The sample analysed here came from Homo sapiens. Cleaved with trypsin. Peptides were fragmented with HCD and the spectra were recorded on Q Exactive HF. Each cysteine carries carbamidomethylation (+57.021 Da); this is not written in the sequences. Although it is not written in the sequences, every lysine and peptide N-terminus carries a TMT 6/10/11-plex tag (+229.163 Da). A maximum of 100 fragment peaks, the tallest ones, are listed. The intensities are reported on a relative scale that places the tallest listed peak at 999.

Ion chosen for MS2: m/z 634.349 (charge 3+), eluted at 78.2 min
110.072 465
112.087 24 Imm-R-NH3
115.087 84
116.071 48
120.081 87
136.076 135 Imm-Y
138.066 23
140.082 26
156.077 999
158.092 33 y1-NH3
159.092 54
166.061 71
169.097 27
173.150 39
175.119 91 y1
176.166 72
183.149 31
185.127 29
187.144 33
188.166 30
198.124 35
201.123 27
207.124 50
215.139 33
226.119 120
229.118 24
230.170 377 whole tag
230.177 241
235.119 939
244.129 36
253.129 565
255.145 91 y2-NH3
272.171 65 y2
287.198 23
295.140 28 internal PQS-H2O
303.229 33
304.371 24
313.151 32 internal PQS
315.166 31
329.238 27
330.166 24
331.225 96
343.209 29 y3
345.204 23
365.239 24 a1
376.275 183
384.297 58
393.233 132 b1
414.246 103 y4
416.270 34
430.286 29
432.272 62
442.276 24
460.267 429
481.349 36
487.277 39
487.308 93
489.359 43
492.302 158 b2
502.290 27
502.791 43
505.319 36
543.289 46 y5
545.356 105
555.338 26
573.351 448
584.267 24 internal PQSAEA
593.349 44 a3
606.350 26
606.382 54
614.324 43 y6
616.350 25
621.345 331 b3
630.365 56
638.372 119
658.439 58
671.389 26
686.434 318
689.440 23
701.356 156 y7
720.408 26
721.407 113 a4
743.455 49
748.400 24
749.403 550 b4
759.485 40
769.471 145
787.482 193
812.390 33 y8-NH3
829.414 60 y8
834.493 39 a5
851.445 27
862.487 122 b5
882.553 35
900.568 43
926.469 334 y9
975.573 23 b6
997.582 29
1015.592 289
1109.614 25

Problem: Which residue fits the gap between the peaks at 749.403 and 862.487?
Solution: They sit 113.084 apart, and that matches leucine or isoleucine (L/I) (residue mass 113.084).

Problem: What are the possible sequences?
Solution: YVEQILPQSAEAAPR
How sure: high
Lower-ranked matches: none close

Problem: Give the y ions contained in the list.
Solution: y1, y2, y3, y4, y5, y6, y7, y8 and y9.

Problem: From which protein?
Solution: cGMP-inhibited 3',5'-cyclic phosphodiesterase 3A (PDE3A, Q14432), residues 254 to 268.

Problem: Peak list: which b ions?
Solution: b1, b2, b3, b4, b5 and b6.

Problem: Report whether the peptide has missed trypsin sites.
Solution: No.